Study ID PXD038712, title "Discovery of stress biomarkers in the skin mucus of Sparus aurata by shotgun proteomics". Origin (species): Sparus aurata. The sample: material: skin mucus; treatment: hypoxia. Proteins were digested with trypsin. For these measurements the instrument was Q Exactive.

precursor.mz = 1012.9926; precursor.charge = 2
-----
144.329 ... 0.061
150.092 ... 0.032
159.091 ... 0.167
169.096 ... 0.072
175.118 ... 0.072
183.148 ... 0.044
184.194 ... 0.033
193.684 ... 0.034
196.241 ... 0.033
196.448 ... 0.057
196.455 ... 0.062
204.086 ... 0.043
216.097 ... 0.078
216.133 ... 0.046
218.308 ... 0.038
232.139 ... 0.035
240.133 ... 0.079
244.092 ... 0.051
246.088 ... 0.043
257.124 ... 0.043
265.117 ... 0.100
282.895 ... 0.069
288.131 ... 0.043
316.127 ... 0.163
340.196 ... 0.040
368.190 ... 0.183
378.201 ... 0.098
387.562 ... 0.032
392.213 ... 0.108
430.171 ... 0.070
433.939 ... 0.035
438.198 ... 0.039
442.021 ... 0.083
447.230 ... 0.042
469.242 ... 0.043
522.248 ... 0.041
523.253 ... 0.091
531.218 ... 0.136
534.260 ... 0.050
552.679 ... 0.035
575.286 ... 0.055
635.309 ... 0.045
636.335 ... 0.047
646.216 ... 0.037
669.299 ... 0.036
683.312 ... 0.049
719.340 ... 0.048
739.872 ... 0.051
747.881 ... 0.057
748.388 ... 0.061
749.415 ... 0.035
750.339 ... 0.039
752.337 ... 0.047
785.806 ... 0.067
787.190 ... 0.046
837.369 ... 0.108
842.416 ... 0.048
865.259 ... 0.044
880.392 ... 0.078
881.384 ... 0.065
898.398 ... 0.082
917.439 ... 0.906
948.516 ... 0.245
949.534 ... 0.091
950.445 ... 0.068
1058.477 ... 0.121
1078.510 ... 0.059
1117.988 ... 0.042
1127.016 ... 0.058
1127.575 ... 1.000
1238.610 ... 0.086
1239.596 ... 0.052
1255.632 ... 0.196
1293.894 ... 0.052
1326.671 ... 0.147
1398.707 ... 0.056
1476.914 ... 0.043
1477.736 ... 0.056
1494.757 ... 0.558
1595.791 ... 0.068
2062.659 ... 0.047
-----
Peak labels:
y1+: 175.118
y2+: 232.139
y6+: 575.286
y8+: 719.340
y10+: 917.439
y12+: 1127.575
y13+: 1255.632
y14+: 1326.671
y16+: 1494.757
y16++: 747.881
y17+: 1595.791
b2+: 316.127
b3+: 430.171
b4+: 531.218
b8+: 898.398
y13-NH3+: 1238.610
y16-NH3+: 1477.736
b7-H2O+: 752.337
b8-H2O+: 880.392
a2+: 288.131
internal PA: 169.096
internal NT: 216.097
internal PAA: 240.133
internal EN: 244.092
internal QAG: 257.124
internal PAAQ: 368.190
immonium W: 159.091
y16++ isotope: 748.388
Peptide: WENTPAAQPIPTGSGSQAGR [0.99]
Modified residues: none
Monoisotopic mass: 2023.9712 Da
Precursor error: -0.3 ppm
Backbone bonds with an ion: 11 of 19
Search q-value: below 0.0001
Protein match: Vacuolar protein-sorting-associated protein 36 (VPS36, A0A671VRP0)
Location: 131-150
Taxon: Sparus aurata
Measured neutral mass: 2023.971 Da
Order not shown by the fragments: W1-E2, P5-A6, P9-I10, P11-T12, G13-S14, G15-A18